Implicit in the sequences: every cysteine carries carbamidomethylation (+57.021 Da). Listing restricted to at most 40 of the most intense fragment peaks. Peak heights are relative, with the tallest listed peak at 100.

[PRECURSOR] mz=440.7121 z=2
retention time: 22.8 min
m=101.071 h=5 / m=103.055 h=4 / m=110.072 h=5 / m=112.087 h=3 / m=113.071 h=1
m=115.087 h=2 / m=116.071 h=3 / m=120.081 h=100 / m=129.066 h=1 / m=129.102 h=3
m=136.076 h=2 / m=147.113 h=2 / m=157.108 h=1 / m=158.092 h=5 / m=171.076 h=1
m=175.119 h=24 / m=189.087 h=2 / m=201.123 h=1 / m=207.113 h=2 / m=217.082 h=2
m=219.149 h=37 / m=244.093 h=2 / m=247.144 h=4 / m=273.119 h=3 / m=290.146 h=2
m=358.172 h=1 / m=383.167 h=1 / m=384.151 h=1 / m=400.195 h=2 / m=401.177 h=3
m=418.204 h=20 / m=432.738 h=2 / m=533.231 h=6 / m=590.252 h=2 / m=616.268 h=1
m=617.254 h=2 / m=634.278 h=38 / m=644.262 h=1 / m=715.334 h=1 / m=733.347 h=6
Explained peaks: 175.119 = y1, 290.146 = y2, 418.204 = y3, 533.231 = y4, 634.278 = y5, 733.347 = y6, 247.144 = b2, 157.108 = y1-H2O, 158.092 = y1-NH3, 273.119 = y2-NH3, 400.195 = y3-H2O, 401.177 = y3-NH3, 616.268 = y5-H2O, 617.254 = y5-NH3, 715.334 = y6-H2O, 358.172 = y6-H2O++, 219.149 = a2, 189.087 = internal TD-CO, 201.123 = internal VT, 217.082 = internal TD, 244.093 = internal DQ, 101.071 = imm Q, 112.087 = imm R-NH3, 120.081 = imm F
Likeliest peptide: FVTDQDR - 0.99
Modifications: none; Formula: C37H57N11O14; Explained intensity: 89%; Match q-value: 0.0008; Protein match: Chaperonin GroEL 2 (groEL2, Q5N3T6); Protein positions: 203-209; Protein's organism: Synechococcus sp.

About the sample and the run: Biological source: Synechococcus elongatus PCC 7942 = FACHB-805. Isolated thylakoid membranes digested in-solution with trypsin (Rapigest, ammonium bicarbonate), C18 StageTip desalting; nanoLC-MS/MS on a Q Exactive in data-dependent top-10 mode; label-free quantification in Progenesis QI. Experimental condition: strain: PCC 7942; material: isolated thylakoid membranes; genotype: wild type; medium: BG11; treatment: growth light (40 µmol photons m-2 s-1); time: 14 days. For digestion, trypsin was used. Measured on Q Exactive.